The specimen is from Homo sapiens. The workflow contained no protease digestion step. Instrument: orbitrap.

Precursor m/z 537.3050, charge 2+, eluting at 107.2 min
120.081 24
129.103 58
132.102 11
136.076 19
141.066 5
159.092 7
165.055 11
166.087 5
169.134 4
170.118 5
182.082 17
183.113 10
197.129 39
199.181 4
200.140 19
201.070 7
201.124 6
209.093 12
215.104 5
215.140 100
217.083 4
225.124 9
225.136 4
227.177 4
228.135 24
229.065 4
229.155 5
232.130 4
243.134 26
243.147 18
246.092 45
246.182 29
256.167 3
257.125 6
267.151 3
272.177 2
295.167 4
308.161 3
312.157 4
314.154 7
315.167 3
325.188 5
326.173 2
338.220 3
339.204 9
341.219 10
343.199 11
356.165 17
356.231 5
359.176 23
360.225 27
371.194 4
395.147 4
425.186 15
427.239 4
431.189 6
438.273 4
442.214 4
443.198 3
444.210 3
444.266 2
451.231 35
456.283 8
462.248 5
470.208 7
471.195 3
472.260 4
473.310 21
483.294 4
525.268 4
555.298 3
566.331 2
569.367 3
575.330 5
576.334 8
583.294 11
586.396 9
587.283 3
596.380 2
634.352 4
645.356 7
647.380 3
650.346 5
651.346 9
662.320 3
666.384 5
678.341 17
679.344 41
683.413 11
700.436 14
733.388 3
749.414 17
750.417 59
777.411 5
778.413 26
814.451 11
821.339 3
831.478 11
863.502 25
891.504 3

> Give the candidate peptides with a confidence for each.
ELMNILNKV
ID confidence: very strong
Alternative assignments: -

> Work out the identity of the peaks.
215.140: a2
246.182: y2
360.225: y3
243.134: b2
359.176: int. LMN
473.310: y4
356.165: b3-H2O
700.436: y6
831.478: y7
343.199: y3-NH3
583.294: b5-H2O
683.413: y6-NH3
814.451: y7-NH3
341.219: int. NIL
225.124: b2-H2O
586.396: y5
456.283: y4-NH3
470.208: b4-H2O
356.231: int. LNK
229.155: y2-NH3
472.260: int. LMNI
569.367: y5-NH3
471.195: b4-NH3

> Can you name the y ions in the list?
y2, y3, y4, y5, y6 and y7.

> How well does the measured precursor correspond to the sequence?
The theoretical m/z is 537.3048, which gives an error of +0.4 ppm.

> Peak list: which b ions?
b2.

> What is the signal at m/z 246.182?
The m/z 246.182 peak is y2, meaning the last 2 residues (KV), charge 1+.